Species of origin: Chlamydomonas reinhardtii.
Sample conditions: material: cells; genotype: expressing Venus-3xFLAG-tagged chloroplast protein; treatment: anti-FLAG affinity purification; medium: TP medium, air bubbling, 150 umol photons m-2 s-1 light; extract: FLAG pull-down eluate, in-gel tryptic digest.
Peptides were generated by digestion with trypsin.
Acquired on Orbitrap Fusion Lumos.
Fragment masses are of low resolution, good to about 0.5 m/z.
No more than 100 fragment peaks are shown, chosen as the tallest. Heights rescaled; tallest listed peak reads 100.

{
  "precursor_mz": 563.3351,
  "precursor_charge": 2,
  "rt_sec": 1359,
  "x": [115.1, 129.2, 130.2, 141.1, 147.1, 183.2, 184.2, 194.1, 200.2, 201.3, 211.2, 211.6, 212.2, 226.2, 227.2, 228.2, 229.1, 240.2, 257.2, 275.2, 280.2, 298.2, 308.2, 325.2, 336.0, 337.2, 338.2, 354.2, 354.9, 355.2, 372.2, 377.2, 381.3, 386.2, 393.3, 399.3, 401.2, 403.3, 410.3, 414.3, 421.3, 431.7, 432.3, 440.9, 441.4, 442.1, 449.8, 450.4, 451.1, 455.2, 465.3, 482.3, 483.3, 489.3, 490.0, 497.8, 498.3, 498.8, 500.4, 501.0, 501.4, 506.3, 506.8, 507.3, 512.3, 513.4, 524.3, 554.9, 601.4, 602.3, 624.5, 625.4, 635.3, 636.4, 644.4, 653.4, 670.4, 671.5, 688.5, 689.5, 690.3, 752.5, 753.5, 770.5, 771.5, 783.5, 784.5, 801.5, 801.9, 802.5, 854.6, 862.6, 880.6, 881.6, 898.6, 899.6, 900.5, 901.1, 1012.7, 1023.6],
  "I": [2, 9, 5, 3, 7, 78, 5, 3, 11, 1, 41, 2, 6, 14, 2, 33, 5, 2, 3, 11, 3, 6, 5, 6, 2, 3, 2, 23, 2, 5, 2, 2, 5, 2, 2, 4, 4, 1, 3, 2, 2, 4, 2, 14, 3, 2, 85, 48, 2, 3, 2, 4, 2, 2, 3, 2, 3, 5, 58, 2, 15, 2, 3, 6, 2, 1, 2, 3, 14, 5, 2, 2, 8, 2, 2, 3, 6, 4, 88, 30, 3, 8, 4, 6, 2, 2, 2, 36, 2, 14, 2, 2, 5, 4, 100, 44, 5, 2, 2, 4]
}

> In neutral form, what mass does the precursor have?
Subtract 1.00728 from the m/z and multiply the result by 2: 1124.656 Da.

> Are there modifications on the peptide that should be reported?
None to report.

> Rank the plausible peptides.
{"LNPLSTPQKK": 0.99}

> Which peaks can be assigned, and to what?
  147.1 y1
  275.2 y2
  403.3 y3
  500.4 y4
  601.4 y5
  688.5 y6
  801.5 y7
  898.6 y8
  449.8 y8 2+
  1012.7 y9
  228.2 b2
  325.2 b3
  129.2 y1-H2O
  257.2 y2-H2O
  482.3 y4-H2O
  670.4 y6-H2O
  783.5 y7-H2O
  880.6 y8-H2O
  440.9 y8-H2O 2+
  211.2 b2-NH3
  308.2 b3-NH3
  507.3 b5-H2O
  200.2 a2
  410.3 a4
  602.3 y5 M+1
  689.5 y6 M+1
  899.6 y8 M+1

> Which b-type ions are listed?
b2 and b3.

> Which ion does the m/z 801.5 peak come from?
The peak at m/z 801.5 belongs to y7, i.e. the last 7 residues (LSTPQKK), charge 1+.

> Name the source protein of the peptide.
Small ribosomal subunit protein uS2c (rps2-1, O47027), residues 299 to 308 (not unique: other genes encoding it, 1).

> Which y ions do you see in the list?
y1, y2, y3, y4, y5, y6, y7, y8 and y9.